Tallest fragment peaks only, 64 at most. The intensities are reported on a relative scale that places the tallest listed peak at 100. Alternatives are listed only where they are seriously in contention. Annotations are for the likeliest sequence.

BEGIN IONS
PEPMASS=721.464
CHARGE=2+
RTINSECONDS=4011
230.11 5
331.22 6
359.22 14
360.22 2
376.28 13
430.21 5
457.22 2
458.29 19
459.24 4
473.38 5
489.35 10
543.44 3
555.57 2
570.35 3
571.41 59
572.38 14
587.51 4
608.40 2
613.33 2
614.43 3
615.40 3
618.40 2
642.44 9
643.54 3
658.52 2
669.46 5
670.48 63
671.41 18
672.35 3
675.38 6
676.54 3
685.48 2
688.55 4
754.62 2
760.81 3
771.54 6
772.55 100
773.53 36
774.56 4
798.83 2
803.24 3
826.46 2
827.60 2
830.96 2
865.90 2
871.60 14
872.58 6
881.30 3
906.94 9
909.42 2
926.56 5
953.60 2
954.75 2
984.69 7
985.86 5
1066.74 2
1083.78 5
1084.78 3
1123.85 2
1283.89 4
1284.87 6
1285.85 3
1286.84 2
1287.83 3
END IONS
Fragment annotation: 376.28 [y1], 489.35 [y2], 675.38 [y3], 772.55 [y4], 871.60 [y5], 984.69 [y6], 1083.78 [y7], 359.22 [b1], 458.29 [b2], 571.41 [b3], 670.48 [b4], 953.60 [b6], 331.22 [a1], 543.44 [a3], 642.44 [a4], 360.22 [b1 M+1], 459.24 [b2 M+1], 572.38 [b3 M+1], 671.41 [b4 M+1], 676.54 [y3 M+1], 773.53 [y4 M+1], 872.58 [y5 M+1], 985.86 [y6 M+1], 1084.78 [y7 M+1]
Proposed sequence: (+229.16)-EVLVPWLK(+229.16)
P(correct): 99%
Mods: a TMT 6/10/11-plex tag on the N-terminus and a TMT 6/10/11-plex tag on K8; Monoisotopic mass: 1440.9110 Da; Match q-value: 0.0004; From protein: Eukaryotic translation initiation factor 3 subunit A (PCAL00307_LOCUS6359, A0A7S3ZQV0); Position in protein: 149-156; Species: Pelagomonas calceolata; Order not fixed by the main ion series: none

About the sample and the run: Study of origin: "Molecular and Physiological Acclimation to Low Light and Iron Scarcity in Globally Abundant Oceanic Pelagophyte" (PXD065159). Source species: Pelagomonas calceolata. The sample: strain: CCMP1756; material: cells; medium: Aquil synthetic seawater; mixed conditions: iron replete, deplete and resupply at high and low light, day and night, plus pooled reference; fraction: 9. Protease: trypsin. Mass spectrometer LTQ Orbitrap Velos, fragmentation CID. Fragment m/z values are accurate only to about 0.5.